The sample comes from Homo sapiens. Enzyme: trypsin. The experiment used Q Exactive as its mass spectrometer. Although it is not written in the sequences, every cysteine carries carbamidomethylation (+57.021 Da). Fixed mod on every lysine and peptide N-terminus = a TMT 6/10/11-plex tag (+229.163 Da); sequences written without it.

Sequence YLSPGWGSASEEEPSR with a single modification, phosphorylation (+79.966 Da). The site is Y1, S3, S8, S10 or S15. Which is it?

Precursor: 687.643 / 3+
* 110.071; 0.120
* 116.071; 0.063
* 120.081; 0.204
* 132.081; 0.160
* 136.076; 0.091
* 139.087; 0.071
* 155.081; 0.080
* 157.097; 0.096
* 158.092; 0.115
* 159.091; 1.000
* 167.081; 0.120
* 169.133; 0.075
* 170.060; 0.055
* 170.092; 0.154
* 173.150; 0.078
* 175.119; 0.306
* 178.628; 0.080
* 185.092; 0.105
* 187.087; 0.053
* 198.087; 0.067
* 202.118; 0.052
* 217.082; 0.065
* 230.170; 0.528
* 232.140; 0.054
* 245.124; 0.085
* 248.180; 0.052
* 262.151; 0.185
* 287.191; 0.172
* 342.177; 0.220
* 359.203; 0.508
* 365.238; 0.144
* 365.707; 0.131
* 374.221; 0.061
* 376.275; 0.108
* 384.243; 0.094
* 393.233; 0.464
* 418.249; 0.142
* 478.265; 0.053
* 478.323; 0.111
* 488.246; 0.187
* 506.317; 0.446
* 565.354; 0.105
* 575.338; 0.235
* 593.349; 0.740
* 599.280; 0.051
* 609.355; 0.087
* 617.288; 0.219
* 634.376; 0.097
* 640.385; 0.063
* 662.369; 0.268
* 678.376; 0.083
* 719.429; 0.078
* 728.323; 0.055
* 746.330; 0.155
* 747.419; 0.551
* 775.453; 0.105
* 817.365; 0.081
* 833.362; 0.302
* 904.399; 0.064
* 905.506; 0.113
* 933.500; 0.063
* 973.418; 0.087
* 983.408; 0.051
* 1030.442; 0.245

S8 accounts for y7 at 833.362 and y8 at 904.399, which S10 cannot do. Localization to S8 is in line with b3 at 593.349, b5 at 747.419 and b6 at 933.500; localization to S3 is not. With the modification on S8 there is a fit to b1 at 393.233, b3 at 593.349 and b5 at 747.419; with it on Y1 there is not. The modification lies on S8, hence YLSPGWGS[+79.9663]ASEEEPSR.

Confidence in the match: near certain, 99%
What each peak is:
136.076,Imm-Y
155.081,internal-PG
157.097,internal-SP-CO
158.092,y1-NH3
159.091,Imm-W
167.081,internal-SP-H2O
175.119,y1
185.092,internal-SP
217.082,internal-SE
230.170,whole tag
245.124,y2-NH3
262.151,y2
342.177,y3-NH3
359.203,y3
365.238,a1
393.233,b1
478.323,a2
488.246,y4
506.317,b2
565.354,a3
575.338,b3-H2O
593.349,b3
599.280,y5-H2O
617.288,y5
719.429,a5
728.323,y6-H2O
746.330,y6
747.419,b5
833.362,y7
904.399,y8
905.506,a6
933.500,b6
973.418,y9-H3PO4
1030.442,y10-H3PO4